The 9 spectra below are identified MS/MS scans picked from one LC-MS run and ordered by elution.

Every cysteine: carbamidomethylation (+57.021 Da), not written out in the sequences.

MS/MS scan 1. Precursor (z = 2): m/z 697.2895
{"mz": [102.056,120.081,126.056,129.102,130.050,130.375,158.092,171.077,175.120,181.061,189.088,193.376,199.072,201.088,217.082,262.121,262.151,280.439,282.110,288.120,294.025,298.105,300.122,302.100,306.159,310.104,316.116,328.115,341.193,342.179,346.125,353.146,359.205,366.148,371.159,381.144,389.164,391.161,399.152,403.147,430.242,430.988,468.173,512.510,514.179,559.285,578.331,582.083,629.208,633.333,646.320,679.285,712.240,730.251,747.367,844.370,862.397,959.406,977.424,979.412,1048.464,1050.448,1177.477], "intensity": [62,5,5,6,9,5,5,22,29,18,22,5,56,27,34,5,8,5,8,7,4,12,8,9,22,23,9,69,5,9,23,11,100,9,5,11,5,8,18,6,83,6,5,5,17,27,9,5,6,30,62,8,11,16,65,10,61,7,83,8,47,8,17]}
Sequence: ESEADDTSEAPSR
Match confidence: high
Could also be: nothing close
Mods: none; Cleavages seen: 11 of 12; Taxon: Marchantia polymorpha
Assignments: 175.120 = y1, 262.151 = y2, 359.205 = y3, 430.242 = y4, 559.285 = y5, 646.320 = y6, 747.367 = y7, 862.397 = y8, 977.424 = y9, 1048.464 = y10, 217.082 = b2, 346.125 = b3, 158.092 = y1-NH3, 341.193 = y3-H2O, 342.179 = y3-NH3, 844.370 = y8-H2O, 959.406 = y9-H2O, 199.072 = b2-H2O, 328.115 = b3-H2O, 399.152 = b4-H2O, 514.179 = b5-H2O, 629.208 = b6-H2O, 730.251 = b7-H2O, 102.056 = a1, 189.088 = a2, 201.088 = EA internal, 288.120 = SEA internal, 298.105 = EAD-H2O internal, 302.100 = ADD internal, 316.116 = EAD internal, 403.147 = SEAD internal

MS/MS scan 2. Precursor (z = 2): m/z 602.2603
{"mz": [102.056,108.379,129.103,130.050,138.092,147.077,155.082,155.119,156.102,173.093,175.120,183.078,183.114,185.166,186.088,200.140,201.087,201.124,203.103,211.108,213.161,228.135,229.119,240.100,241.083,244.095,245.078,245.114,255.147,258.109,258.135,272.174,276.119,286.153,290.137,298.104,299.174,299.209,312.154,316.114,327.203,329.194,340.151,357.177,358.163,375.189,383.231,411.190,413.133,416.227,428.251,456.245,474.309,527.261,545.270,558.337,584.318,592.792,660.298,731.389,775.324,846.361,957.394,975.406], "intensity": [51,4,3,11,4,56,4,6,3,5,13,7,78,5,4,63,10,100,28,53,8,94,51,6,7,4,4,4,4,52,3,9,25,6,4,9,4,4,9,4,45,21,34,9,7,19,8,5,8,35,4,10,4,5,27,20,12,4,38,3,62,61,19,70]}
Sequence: EVEADDESGPR
Match confidence: high
Could also be: nothing close
Mods: none; Cleavages seen: 9 of 10
Assignments: 175.120 = y1, 272.174 = y2, 329.194 = y3, 416.227 = y4, 545.270 = y5, 660.298 = y6, 775.324 = y7, 846.361 = y8, 975.406 = y9, 229.119 = b2, 358.163 = b3, 255.147 = y2-NH3, 527.261 = y5-H2O, 957.394 = y9-H2O, 211.108 = b2-H2O, 340.151 = b3-H2O, 411.190 = b4-H2O, 102.056 = a1, 201.124 = a2, 155.082 = GP internal, 173.093 = EA-CO internal, 183.078 = EA-H2O internal, 201.087 = EA internal, 245.078 = DE internal, 298.104 = EAD-H2O internal, 316.114 = EAD internal

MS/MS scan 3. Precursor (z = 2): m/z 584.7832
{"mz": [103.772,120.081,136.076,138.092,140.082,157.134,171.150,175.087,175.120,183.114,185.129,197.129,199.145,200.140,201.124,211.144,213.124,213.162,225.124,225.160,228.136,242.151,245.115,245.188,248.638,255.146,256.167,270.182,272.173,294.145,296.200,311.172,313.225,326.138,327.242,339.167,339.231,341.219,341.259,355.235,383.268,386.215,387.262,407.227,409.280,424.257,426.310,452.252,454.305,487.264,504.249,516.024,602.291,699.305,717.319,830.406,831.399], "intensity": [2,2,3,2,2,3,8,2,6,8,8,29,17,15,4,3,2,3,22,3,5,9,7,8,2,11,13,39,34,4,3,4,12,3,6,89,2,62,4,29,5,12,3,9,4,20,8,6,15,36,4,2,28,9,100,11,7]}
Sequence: (-17.03)-QLNIDDTNPR
Match confidence: high
Could also be: nothing close
Mods: cyclisation to pyroglutamate on the N-terminus; Cleavages seen: 8 of 9; Taxon: Marchantia polymorpha
Assignments: 175.120 = y1, 272.173 = y2, 386.215 = y3, 487.264 = y4, 602.291 = y5, 717.319 = y6, 830.406 = y7, 225.124 = b2, 339.167 = b3, 452.252 = b4, 255.146 = y2-NH3, 699.305 = y6-H2O, 197.129 = a2, 311.172 = a3, 424.257 = a4, 200.140 = LN-CO internal, 228.136 = LN internal, 341.219 = LNI internal

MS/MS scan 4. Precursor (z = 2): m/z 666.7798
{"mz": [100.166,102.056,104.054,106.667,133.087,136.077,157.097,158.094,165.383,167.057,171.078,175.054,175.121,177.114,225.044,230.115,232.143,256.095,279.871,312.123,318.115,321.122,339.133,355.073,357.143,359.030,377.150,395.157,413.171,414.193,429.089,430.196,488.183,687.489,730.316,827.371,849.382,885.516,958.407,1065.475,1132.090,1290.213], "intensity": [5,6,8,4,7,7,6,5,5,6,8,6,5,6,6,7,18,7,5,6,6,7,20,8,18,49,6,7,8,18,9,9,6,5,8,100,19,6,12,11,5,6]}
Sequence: EGSTMPGYYDGR
Match confidence: fairly high
Could also be: nothing close
Mods: none; Cleavages seen: 5 of 11
Assignments: 175.121 = y1, 232.143 = y2, 730.316 = y6, 827.371 = y7, 414.193 = y7^2+, 958.407 = y8, 158.094 = y1-NH3, 256.095 = b3-H2O, 357.143 = b4-H2O, 488.183 = b5-H2O, 102.056 = a1, 377.150 = GSTM internal, 104.054 = M immonium, 136.077 = Y immonium

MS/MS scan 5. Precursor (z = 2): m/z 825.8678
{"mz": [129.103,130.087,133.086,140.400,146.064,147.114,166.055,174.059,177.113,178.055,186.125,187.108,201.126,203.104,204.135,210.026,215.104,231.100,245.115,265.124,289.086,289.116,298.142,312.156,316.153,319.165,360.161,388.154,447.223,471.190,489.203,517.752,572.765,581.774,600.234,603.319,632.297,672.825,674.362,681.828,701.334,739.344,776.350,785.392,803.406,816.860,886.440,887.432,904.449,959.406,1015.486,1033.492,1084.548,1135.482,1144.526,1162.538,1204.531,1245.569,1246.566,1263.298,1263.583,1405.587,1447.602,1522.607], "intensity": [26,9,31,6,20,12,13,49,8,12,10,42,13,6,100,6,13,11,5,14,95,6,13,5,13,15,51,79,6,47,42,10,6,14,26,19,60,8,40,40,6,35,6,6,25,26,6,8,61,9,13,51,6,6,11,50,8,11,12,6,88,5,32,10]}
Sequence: (+42.01)-MDVTEETEARQDGK
Match confidence: high
Could also be: nothing close
Mods: acetylation on the N-terminus; Cleavages seen: 13 of 13; Taxon: Marchantia polymorpha
Assignments: 147.114 = y1, 204.135 = y2, 319.165 = y3, 447.223 = y4, 603.319 = y5, 674.362 = y6, 803.406 = y7, 904.449 = y8, 1033.492 = y9, 1162.538 = y10, 581.774 = y10^2+, 1263.583 = y11, 632.297 = y11^2+, 681.828 = y12^2+, 739.344 = y13^2+, 174.059 = b1, 289.086 = b2, 388.154 = b3, 489.203 = b4, 1204.531 = b10, 1447.602 = b12, 129.103 = y1-H2O, 130.087 = y1-NH3, 186.125 = y2-H2O, 187.108 = y2-NH3, 785.392 = y7-H2O, 886.440 = y8-H2O, 887.432 = y8-NH3, 1015.486 = y9-H2O, 1144.526 = y10-H2O, 572.765 = y10-H2O^2+, 1245.569 = y11-H2O, 1246.566 = y11-NH3, 672.825 = y12-H2O^2+, 471.190 = b4-H2O, 600.234 = b5-H2O, 146.064 = a1, 360.161 = a3, 816.860 = p-H2O^2+, 201.126 = VT internal, 203.104 = TE-CO internal, 215.104 = DV internal, 231.100 = TE internal, 298.142 = DVT-H2O internal, 316.153 = DVT internal

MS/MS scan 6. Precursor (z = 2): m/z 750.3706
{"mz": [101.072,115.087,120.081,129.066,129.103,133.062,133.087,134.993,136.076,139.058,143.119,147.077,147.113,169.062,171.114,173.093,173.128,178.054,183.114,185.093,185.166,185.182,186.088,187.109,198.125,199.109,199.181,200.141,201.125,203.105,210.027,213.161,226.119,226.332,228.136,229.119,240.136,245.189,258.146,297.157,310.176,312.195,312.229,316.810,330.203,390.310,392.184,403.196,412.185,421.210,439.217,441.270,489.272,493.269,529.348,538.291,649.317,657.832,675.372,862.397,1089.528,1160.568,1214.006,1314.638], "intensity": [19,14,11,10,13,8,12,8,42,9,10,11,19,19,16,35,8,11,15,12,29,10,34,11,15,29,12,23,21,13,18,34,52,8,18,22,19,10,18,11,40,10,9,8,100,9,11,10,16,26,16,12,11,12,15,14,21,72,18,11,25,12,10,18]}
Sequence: GQPQADDISVDNIK
Match confidence: fairly high
Could also be: nothing close
Mods: none; Cleavages seen: 5 of 13; Taxon: Marchantia polymorpha
Assignments: 147.113 = y1, 489.272 = y4, 675.372 = y6, 1089.528 = y10, 1314.638 = y12, 657.832 = y12^2+, 186.088 = b2, 129.103 = y1-H2O, 649.317 = y12-NH3^2+, 169.062 = b2-NH3, 101.072 = Q immonium

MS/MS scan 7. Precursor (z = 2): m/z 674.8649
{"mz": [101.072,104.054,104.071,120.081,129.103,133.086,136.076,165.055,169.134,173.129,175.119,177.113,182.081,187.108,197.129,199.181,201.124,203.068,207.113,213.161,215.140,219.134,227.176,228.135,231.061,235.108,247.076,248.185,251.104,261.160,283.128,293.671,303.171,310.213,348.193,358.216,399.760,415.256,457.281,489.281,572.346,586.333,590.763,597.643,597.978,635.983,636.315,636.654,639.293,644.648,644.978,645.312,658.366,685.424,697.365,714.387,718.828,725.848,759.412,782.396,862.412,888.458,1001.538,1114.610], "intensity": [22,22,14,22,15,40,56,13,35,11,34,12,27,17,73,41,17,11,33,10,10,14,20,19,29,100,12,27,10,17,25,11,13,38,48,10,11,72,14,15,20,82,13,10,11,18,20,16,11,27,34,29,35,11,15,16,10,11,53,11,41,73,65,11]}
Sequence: YAIIETGGQQLR
Match confidence: high
Could also be: nothing close
Mods: none; Cleavages seen: 6 of 11; Taxon: Marchantia polymorpha
Assignments: 175.119 = y1, 658.366 = y6, 759.412 = y7, 888.458 = y8, 1001.538 = y9, 235.108 = b2, 348.193 = b3, 207.113 = a2, 101.072 = Q immonium, 136.076 = Y immonium

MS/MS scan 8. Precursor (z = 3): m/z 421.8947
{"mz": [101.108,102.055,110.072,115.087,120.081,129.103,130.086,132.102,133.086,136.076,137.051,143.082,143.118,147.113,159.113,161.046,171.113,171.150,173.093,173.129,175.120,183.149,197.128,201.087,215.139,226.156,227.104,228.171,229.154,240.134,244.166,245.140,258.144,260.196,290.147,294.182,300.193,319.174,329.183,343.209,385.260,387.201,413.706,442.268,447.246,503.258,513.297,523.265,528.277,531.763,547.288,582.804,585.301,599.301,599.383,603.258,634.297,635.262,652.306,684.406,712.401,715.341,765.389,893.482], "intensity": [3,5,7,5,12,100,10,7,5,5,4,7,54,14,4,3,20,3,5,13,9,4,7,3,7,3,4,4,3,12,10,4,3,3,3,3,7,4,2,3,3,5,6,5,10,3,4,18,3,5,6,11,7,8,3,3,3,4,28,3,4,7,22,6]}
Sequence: VAAEKIEGFSGR
Match confidence: high
Could also be: nothing close
Mods: none; Cleavages seen: 8 of 11
Assignments: 175.120 = y1, 319.174 = y3, 523.265 = y5, 652.306 = y6, 765.389 = y7, 893.482 = y8, 447.246 = y8^2+, 547.288 = y10^2+, 582.804 = y11^2+, 171.113 = b2, 634.297 = y6-H2O, 503.258 = y9-NH3^2+, 143.118 = a2, 329.183 = AEK internal, 442.268 = AEKI internal, 101.108 = K immonium, 102.055 = E immonium, 120.081 = F immonium

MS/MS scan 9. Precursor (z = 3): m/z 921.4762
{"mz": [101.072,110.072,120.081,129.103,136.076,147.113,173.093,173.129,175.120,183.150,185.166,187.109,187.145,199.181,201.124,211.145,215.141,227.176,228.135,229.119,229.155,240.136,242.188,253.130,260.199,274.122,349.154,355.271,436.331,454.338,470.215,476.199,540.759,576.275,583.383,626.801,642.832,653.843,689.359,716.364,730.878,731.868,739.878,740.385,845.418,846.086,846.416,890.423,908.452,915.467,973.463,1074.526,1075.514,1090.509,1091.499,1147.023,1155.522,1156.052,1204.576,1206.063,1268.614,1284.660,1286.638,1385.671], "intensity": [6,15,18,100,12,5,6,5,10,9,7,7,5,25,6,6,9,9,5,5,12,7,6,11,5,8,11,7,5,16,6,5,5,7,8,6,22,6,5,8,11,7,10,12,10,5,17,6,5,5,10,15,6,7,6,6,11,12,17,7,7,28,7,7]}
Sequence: LLKVEGNSAAHGEATPLTQENNEALR
Match confidence: high
Could also be: nothing close
Mods: none; Cleavages seen: 13 of 25
Assignments: 175.120 = y1, 716.364 = y6, 845.418 = y7, 973.463 = y8, 1074.526 = y9, 1284.660 = y11, 642.832 = y11^2+, 890.423 = y16^2+, 1090.509 = y21^2+, 1204.576 = y23^2+, 1268.614 = y24^2+, 846.086 = y24^3+, 227.176 = b2, 355.271 = b3, 454.338 = b4, 583.383 = b5, 653.843 = b13^2+, 689.359 = b14^2+, 739.878 = b15^2+, 436.331 = b4-H2O, 730.878 = b15-H2O^2+, 199.181 = a2, 915.467 = p-H2O^3+, 101.072 = Q immonium, 110.072 = H immonium, 740.385 = b15^2+ isotope

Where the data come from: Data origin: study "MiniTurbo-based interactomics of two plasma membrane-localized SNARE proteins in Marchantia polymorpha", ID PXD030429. Organism of origin: Marchantia polymorpha. Protease used: trypsin. MS/MS on Q Exactive, fragmentation by HCD.